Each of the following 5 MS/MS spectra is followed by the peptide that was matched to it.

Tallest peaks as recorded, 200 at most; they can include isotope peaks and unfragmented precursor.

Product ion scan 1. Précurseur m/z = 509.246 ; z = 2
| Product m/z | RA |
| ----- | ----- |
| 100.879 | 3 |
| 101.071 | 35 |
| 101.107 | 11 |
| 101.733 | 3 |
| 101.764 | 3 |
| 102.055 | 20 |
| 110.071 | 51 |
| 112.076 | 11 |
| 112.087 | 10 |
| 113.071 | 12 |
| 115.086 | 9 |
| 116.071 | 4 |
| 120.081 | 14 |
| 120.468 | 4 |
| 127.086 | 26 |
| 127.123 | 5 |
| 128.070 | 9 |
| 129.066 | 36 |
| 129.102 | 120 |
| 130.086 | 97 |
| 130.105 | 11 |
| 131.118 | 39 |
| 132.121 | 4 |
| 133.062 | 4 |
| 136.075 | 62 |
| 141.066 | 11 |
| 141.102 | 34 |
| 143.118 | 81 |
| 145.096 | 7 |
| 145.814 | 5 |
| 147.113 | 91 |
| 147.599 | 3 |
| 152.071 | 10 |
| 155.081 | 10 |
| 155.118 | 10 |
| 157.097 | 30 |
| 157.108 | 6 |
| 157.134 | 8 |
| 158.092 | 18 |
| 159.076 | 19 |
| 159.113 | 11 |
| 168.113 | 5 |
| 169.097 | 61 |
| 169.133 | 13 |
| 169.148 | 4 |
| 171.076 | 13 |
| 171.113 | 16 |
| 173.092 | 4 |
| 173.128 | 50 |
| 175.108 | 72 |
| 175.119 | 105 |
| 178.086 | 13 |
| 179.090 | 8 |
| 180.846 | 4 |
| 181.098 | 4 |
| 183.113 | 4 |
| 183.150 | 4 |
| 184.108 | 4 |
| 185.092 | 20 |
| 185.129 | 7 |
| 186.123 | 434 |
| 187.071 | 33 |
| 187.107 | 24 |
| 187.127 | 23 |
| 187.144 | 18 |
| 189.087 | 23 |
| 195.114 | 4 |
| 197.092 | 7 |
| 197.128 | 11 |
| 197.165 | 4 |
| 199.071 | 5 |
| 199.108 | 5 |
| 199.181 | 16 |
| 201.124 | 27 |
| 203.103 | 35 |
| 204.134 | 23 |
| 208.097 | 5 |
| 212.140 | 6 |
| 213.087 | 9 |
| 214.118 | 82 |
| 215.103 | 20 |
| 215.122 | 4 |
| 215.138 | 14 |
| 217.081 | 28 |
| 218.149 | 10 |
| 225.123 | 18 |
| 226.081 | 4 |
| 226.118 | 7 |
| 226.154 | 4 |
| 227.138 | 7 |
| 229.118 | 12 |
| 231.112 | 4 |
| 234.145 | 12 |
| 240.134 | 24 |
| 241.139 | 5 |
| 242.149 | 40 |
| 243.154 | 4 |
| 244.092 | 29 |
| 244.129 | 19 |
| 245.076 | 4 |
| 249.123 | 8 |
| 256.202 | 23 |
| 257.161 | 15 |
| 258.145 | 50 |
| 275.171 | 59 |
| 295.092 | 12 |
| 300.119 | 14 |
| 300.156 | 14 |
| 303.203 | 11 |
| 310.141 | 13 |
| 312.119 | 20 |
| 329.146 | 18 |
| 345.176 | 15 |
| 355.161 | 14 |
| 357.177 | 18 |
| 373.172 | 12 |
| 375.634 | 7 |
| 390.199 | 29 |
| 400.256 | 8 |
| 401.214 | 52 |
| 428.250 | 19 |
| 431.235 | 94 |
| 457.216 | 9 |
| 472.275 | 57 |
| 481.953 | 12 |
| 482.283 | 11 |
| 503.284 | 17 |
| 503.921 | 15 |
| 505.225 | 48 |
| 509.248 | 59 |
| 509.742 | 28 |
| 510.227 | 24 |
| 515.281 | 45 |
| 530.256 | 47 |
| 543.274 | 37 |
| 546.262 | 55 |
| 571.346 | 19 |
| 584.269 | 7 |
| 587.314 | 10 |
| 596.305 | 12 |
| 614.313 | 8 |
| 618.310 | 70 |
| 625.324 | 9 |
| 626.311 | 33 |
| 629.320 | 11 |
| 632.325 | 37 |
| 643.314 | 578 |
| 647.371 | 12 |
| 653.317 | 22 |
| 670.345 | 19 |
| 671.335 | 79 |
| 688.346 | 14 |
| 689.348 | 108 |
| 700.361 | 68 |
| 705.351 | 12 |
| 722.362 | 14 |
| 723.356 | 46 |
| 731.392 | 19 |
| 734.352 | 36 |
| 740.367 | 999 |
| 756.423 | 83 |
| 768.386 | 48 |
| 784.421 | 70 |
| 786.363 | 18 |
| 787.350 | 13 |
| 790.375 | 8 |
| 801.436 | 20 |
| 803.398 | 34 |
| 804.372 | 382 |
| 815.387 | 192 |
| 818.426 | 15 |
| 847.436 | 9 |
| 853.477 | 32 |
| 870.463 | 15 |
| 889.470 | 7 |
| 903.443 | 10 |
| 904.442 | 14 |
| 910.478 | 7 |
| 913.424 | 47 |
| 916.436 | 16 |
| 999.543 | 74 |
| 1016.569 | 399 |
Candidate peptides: {"TTDGLEPER": 0.90}
Calculated mass: 1016.4775 Da
Neutral mass: 1016.477 Da
Peak assignments:
m/z 815.387: y7
m/z 175.119: y1
m/z 175.108: a2
m/z 700.361: y6
m/z 509.248: precursor++
m/z 401.214: y3
m/z 530.256: y4
m/z 203.103: b2
m/z 626.311: y5-NH3
m/z 185.092: b2-H2O
m/z 102.055: immonium E
m/z 158.092: y1-NH3
m/z 916.436: y8
m/z 300.119: b3-H2O
m/z 112.087: immonium R-NH3
m/z 625.324: y5-H2O
m/z 157.108: y1-H2O

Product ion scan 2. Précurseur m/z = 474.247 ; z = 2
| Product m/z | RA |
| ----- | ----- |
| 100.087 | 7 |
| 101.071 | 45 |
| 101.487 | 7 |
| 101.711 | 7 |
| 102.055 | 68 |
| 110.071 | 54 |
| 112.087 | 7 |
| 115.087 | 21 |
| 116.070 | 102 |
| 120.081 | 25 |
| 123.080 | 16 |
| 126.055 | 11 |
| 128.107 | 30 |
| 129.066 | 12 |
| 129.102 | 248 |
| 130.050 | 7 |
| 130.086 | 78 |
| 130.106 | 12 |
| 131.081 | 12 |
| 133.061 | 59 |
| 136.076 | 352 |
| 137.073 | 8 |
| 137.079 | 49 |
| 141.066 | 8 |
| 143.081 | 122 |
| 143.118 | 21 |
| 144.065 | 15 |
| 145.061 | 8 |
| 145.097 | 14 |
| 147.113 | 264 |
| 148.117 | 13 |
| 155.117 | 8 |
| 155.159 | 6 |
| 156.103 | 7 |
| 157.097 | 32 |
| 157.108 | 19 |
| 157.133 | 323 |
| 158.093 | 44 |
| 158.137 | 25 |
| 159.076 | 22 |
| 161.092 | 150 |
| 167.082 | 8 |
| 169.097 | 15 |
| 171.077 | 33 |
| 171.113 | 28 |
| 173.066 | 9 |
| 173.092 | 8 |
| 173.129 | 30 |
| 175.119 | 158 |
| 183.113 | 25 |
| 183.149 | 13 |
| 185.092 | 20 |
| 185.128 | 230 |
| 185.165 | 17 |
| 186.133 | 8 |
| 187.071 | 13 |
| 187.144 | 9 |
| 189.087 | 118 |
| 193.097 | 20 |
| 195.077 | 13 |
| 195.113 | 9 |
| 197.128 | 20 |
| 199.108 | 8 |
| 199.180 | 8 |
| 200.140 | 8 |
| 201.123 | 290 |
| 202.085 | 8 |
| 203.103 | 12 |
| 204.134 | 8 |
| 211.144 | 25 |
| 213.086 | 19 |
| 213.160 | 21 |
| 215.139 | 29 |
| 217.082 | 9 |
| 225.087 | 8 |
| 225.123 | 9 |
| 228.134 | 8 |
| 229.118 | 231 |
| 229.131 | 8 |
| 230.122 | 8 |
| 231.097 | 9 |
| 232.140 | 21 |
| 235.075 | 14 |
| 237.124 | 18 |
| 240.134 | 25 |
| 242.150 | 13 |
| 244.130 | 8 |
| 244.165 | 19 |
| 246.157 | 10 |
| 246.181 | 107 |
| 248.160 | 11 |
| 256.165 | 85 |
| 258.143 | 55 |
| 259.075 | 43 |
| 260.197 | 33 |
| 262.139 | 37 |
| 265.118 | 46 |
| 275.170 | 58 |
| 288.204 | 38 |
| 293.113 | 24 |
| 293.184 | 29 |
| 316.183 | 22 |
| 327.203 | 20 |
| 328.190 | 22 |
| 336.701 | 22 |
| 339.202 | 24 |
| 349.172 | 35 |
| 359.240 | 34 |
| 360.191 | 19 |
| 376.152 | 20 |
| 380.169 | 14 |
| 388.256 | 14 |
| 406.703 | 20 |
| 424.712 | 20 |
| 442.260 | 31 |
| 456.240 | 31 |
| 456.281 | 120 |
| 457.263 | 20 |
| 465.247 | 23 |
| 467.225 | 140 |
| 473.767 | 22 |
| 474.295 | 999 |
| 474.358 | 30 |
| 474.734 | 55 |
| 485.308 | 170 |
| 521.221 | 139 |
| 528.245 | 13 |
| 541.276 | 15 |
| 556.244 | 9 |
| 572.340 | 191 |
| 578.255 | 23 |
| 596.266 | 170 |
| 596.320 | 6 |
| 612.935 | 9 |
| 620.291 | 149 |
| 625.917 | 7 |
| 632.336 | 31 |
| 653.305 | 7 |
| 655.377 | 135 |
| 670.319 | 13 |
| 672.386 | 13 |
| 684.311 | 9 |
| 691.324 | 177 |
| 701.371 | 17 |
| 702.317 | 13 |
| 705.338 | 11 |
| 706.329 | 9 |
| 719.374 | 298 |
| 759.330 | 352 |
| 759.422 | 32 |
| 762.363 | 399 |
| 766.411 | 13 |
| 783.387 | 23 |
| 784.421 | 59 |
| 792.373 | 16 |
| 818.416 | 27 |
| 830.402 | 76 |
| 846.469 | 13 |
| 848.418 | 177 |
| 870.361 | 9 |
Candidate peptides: {"VEM[+15.9949]SPLQK": 0.99}
Calculated mass: 946.4794 Da
Neutral mass: 946.479 Da
Peak assignments:
m/z 719.374: y6
m/z 201.123: a2
m/z 147.113: y1
m/z 129.102: y1-H2O
m/z 229.118: b2
m/z 572.340: y5
m/z 848.418: y7
m/z 485.308: y4
m/z 655.377: y6-CH4SO
m/z 130.086: y1-NH3
m/z 830.402: y7-H2O
m/z 102.055: immonium E
m/z 784.421: y7-CH4SO
m/z 275.170: y2
m/z 258.143: y2-NH3
m/z 101.071: immonium Q
m/z 339.202: int(PLQ)
m/z 328.190: y6-CH4SO++
m/z 376.152: b3
m/z 424.712: y7++
m/z 360.191: y6++
m/z 701.371: y6-H2O
m/z 388.256: y3
m/z 148.117: y1 isotope
m/z 130.106: y1-H2O isotope
m/z 230.122: b2 isotope

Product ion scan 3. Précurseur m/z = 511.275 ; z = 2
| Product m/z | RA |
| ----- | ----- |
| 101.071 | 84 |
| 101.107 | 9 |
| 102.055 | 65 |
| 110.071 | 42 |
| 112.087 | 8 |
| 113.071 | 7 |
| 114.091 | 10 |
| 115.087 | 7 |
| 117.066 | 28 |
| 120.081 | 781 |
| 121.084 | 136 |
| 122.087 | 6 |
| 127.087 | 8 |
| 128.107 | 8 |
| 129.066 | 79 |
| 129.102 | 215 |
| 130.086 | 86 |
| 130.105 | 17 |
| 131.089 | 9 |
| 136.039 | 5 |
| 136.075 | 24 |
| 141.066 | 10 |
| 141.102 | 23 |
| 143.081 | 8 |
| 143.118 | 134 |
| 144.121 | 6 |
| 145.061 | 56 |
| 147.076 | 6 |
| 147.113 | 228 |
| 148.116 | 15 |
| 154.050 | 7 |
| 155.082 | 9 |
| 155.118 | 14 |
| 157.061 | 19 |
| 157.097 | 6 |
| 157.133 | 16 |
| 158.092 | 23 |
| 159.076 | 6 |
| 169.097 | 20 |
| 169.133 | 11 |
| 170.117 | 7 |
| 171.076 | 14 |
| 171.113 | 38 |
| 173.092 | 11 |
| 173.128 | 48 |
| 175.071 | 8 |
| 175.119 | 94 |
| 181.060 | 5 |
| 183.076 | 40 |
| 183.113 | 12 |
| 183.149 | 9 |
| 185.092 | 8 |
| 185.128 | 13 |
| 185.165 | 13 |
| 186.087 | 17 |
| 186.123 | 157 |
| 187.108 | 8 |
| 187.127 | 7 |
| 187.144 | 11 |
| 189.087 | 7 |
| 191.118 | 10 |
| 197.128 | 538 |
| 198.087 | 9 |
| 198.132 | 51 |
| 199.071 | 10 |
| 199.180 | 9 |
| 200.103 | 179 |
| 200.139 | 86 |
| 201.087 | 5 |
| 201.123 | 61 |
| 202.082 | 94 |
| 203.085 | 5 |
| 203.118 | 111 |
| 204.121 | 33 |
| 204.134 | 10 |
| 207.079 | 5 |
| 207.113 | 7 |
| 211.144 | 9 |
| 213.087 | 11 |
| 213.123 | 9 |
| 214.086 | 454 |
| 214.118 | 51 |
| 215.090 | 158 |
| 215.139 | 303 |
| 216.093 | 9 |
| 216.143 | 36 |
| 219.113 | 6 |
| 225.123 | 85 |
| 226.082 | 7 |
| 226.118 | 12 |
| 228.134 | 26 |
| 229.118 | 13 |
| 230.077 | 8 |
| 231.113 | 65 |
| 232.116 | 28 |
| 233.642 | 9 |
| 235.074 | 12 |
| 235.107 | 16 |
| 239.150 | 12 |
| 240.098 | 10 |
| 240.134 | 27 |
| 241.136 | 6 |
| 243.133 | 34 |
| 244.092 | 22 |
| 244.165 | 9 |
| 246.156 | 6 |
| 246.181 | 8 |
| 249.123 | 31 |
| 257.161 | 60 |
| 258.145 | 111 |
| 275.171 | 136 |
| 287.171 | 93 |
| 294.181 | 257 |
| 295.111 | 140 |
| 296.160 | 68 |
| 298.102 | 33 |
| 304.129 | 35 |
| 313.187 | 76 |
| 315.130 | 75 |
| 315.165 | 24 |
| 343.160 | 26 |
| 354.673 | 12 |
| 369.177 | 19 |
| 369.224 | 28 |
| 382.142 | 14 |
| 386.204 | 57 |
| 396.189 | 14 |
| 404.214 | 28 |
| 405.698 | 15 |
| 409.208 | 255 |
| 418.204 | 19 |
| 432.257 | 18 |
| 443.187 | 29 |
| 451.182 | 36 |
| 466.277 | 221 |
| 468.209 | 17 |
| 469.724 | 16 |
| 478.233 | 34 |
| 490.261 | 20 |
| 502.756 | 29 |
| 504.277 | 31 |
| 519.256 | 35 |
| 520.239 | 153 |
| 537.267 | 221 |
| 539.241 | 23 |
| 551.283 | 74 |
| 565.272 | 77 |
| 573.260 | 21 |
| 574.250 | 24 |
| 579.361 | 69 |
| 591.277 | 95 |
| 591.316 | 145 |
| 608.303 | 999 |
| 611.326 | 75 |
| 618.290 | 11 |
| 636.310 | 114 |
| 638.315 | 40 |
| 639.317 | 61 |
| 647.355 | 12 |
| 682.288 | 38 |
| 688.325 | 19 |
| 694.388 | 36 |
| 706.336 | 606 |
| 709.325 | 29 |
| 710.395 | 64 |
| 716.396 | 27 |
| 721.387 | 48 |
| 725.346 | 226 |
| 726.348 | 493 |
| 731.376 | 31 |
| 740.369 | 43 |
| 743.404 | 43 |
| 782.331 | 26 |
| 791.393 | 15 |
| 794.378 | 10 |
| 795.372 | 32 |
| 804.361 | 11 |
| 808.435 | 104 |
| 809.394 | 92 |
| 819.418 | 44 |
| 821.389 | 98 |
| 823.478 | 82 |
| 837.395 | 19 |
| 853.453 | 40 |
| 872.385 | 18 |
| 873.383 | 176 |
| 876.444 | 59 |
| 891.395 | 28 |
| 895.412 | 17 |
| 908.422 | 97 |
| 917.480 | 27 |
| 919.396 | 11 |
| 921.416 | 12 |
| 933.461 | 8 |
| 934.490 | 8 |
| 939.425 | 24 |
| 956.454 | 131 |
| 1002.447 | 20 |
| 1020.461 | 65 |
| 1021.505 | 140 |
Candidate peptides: {"NVNDLPPPR": 0.90}
Calculated mass: 1020.5352 Da
Neutral mass: 1020.535 Da
Peak assignments:
m/z 466.277: y4
m/z 186.123: a2
m/z 808.435: y7
m/z 175.119: y1
m/z 579.361: y5
m/z 214.118: b2
m/z 694.388: y6
m/z 502.756: precursor-NH3++
m/z 443.187: b4
m/z 369.224: y3
m/z 158.092: y1-NH3
m/z 539.241: b5-NH3
m/z 233.642: y4++
m/z 112.087: immonium R-NH3
m/z 187.127: a2 isotope

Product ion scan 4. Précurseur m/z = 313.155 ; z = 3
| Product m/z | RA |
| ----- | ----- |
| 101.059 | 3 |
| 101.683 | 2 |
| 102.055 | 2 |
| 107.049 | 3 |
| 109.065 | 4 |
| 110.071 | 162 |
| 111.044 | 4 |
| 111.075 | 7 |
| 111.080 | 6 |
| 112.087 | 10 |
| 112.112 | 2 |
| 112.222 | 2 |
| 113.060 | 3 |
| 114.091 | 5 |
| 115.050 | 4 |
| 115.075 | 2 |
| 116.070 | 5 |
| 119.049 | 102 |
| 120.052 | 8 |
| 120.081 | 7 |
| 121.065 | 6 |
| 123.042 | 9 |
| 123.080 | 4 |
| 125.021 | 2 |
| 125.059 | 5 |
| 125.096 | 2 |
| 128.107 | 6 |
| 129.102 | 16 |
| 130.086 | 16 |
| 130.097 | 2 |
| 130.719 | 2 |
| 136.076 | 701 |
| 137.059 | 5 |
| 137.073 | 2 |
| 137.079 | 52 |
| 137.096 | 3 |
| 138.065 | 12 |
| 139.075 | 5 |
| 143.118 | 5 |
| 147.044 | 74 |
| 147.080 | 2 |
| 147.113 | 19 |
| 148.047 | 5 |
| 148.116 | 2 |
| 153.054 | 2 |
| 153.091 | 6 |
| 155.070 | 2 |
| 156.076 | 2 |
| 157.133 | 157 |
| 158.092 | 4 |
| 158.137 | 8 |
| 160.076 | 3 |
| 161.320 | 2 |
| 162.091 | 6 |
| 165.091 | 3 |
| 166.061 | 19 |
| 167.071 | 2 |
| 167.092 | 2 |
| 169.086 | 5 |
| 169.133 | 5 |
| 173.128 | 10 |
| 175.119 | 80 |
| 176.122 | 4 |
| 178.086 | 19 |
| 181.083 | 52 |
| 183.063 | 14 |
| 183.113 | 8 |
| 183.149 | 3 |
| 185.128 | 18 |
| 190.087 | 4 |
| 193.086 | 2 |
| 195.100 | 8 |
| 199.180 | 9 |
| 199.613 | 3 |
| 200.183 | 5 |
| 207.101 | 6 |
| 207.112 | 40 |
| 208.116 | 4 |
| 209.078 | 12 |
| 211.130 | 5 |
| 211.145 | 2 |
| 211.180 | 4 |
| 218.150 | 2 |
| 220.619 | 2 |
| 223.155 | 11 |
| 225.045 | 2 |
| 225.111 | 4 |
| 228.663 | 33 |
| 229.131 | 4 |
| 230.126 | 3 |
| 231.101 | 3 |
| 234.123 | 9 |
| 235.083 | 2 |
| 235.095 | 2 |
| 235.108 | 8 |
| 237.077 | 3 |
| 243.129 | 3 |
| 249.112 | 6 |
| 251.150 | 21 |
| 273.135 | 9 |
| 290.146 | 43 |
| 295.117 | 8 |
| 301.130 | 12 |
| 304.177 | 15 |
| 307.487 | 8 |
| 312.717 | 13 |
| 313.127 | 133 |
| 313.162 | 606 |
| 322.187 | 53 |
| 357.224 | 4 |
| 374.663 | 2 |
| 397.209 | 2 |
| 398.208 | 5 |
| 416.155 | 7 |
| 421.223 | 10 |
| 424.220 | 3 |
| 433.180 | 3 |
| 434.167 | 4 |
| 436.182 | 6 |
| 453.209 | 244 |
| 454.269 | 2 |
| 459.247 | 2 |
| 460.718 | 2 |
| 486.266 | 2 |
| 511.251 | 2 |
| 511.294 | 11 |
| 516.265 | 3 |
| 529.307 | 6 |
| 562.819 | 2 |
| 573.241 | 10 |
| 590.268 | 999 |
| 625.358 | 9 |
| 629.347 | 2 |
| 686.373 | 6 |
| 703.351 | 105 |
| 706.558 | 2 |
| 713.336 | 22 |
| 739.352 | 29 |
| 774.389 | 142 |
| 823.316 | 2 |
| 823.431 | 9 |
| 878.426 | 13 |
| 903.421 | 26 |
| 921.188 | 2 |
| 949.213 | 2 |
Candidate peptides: {"YAIHYDR": 0.99}
Calculated mass: 936.4454 Da
Neutral mass: 936.443 Da
Peak assignments:
m/z 590.268: y4
m/z 136.076: immonium Y
m/z 453.209: y3
m/z 110.071: immonium H
m/z 157.133: int(AI-CO)
m/z 774.389: y6
m/z 703.351: y5
m/z 175.119: y1
m/z 322.187: int(AIH)
m/z 137.079: immonium Y isotope
m/z 290.146: y2
m/z 207.112: a2
m/z 251.150: int(IH)
m/z 185.128: int(AI)
m/z 301.130: int(HY)
m/z 223.155: int(IH-CO)
m/z 112.087: immonium R-NH3
m/z 573.241: y4-NH3
m/z 273.135: int(HY-CO)
m/z 234.123: b4-H2O++
m/z 158.137: int(AI-CO) isotope
m/z 235.108: b2
m/z 111.075: immonium H isotope
m/z 416.155: int(HYD)
m/z 436.182: y3-NH3
m/z 158.092: y1-NH3
m/z 176.122: y1 isotope
m/z 208.116: a2 isotope
m/z 243.129: b4++

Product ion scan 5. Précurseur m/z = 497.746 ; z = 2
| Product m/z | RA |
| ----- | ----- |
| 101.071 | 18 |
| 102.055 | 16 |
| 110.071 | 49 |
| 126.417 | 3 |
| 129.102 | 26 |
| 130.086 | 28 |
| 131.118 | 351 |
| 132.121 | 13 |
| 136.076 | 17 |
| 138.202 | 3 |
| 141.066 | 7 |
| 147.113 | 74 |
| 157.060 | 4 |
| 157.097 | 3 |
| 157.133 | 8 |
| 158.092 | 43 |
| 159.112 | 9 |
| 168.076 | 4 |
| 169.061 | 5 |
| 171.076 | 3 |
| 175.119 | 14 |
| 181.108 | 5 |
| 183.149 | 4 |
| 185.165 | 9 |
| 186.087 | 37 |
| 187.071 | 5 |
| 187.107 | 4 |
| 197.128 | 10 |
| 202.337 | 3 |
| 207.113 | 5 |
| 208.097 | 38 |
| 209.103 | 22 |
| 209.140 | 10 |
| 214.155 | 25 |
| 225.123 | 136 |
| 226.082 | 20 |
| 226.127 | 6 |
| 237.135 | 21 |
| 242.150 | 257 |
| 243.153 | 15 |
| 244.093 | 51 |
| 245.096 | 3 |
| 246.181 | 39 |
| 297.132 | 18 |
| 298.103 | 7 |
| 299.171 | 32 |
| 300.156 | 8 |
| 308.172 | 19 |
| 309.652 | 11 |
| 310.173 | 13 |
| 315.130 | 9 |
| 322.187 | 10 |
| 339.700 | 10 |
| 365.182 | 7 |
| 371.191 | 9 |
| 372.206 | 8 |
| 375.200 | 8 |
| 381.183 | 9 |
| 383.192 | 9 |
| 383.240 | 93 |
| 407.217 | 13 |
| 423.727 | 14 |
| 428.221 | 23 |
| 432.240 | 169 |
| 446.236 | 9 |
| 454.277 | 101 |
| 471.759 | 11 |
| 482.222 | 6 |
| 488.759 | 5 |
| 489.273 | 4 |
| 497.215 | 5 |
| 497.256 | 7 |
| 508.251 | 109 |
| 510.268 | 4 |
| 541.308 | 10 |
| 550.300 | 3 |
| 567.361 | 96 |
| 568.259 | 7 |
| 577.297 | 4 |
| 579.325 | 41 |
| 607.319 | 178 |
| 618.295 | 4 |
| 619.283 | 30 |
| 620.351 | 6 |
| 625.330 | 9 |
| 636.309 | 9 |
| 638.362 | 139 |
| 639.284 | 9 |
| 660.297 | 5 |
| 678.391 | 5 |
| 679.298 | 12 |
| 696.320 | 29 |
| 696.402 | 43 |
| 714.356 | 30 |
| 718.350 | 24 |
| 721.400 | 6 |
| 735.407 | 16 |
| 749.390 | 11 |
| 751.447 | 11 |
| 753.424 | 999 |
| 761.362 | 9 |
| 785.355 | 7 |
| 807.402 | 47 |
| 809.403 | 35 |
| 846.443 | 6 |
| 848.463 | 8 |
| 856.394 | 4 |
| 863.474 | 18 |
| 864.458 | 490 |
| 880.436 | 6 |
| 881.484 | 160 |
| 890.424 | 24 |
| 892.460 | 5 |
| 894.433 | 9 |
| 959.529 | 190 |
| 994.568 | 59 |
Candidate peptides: {"NAIQEEYK": 0.90}
Calculated mass: 993.4767 Da
Neutral mass: 993.477 Da
Peak assignments:
m/z 147.113: y1
m/z 158.092: a2
m/z 186.087: b2
m/z 809.403: y6
m/z 299.171: b3
m/z 696.320: y5
m/z 130.086: y1-NH3
m/z 129.102: y1-H2O
m/z 101.071: immonium Q
m/z 136.076: immonium Y
m/z 102.055: immonium E
m/z 310.173: y2
m/z 679.298: y5-NH3
m/z 568.259: y4
m/z 880.436: y7
m/z 169.061: b2-NH3
m/z 168.076: b2-H2O

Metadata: The analysed material came from Nicotiana benthamiana. The protein sample was treated with trypsin for digestion. Where isotope peaks gave a fragment's charge, it was converted to its singly charged m/z.